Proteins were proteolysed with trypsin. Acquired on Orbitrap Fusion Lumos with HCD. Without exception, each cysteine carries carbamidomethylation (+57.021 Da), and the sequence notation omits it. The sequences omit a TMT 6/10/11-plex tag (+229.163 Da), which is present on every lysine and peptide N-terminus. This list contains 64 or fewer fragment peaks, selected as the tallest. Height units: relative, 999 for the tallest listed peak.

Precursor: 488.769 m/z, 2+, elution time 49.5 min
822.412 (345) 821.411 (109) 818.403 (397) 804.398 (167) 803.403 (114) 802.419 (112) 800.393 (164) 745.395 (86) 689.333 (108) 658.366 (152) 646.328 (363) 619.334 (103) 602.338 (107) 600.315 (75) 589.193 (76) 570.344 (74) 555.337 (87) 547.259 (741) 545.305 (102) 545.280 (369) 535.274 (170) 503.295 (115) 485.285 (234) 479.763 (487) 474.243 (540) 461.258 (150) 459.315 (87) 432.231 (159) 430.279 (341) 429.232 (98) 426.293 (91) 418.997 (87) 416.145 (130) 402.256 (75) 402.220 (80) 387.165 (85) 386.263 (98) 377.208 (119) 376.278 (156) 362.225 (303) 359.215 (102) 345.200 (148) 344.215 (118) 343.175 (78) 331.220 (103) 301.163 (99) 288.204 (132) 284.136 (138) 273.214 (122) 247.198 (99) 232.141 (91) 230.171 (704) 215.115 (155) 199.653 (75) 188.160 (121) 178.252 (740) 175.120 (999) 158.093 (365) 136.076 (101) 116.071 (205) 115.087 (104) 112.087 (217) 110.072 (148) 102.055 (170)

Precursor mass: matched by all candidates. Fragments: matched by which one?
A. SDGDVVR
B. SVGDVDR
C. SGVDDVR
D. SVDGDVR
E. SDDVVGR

E, sequence SDDVVGR. The matched b and y ions number 4 for A, 2 for B, 2 for C, 2 for D and 9 for E.

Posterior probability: 95%
Matched peaks:
| m/z | ion |
|---|---|
| 175.120 | y1 |
| 547.259 | b3 |
| 230.171 | tag ion |
| 479.763 | precursor-H2O++ |
| 158.093 | y1-NH3 |
| 646.328 | b4 |
| 430.279 | y4 |
| 112.087 | immonium R-NH3 |
| 432.231 | b2 |
| 215.115 | y2-NH3 |
| 802.419 | b6 |
| 545.305 | y5 |
| 232.141 | y2 |
| 745.395 | b5 |